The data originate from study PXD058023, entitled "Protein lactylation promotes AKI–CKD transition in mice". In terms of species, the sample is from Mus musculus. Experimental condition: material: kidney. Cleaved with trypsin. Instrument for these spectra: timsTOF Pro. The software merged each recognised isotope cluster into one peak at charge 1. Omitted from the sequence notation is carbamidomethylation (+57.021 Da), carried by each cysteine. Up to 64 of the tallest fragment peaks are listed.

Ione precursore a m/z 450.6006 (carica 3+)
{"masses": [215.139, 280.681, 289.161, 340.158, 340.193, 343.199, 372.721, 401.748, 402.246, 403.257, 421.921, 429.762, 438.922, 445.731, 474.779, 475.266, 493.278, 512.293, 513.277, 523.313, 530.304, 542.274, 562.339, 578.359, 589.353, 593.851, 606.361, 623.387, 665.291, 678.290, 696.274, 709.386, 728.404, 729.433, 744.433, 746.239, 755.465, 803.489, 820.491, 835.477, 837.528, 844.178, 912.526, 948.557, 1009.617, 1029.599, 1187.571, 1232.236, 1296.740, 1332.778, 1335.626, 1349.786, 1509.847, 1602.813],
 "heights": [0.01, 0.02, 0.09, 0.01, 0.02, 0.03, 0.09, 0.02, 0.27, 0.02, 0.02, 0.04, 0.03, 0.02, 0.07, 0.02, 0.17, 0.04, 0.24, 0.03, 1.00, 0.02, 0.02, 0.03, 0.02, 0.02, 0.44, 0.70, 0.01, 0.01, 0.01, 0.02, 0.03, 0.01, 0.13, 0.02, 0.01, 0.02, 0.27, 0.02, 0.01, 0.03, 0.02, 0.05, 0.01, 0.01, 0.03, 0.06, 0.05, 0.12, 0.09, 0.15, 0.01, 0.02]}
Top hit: IHLEIK(hib)QLNR
Match probability: 90%
PTMs: hydroxyisobutyrylation on K6
Formula: C60H104N18O17
Theoretical neutral mass: 1348.7827 Da
Protein: Protein ERGIC-53 (Lman1, Q9D0F3)
Residues: 349-358
Residues the ladder does not order: I1-E4, N9-R10
Ion assignments:
mz,ion
530.304,y(4)
606.361,b(5)
820.491,b(6)
402.246,y(3)
513.277,y(4)-NH3
493.278,b(4)
1349.786,parent
744.433,y(5)
372.721,y(5)^2
289.161,y(2)
474.779,b(7)^2
948.557,b(7)
512.293,y(4)-H2O
343.199,int(K(hib)Q)
475.266,b(4)-H2O
401.748,b(6)-H2O^2